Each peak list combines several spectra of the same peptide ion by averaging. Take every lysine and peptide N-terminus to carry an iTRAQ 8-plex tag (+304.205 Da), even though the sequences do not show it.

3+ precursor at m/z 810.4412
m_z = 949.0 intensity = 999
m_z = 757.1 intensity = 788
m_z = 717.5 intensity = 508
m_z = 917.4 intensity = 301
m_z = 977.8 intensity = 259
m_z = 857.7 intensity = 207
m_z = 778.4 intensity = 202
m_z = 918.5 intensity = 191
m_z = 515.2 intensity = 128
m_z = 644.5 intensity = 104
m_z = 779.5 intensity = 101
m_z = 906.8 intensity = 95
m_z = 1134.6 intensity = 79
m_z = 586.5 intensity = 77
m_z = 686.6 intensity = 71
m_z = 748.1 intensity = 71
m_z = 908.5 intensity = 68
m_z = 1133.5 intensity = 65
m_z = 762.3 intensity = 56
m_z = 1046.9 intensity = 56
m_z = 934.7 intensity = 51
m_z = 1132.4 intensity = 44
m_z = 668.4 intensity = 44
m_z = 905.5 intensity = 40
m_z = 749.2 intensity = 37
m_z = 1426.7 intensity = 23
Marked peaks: 515.2 -> y5-H2O, 686.6 -> y13²⁺, 717.5 -> y7, 757.1 -> b11²⁺, 917.4 -> y9, 918.5 -> y9 isotope, 949.0 -> b15²⁺, 977.8 -> b16²⁺
Ranked matches:
* HLSDPFGNNLLTVIAGTAER (0.90)
Modified residues: only the fixed ones
Share of listed intensity explained: 70%
Bond coverage: 5 of 19
Organism: Arabidopsis thaliana
Order taken from the database: H1-G7, N8-L11, T12-V13, I14-A15, T17-R20

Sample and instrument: Sampled organism(s): Arabidopsis thaliana. The method of fragmentation was CID. Fragment tolerance: 0.5 m/z.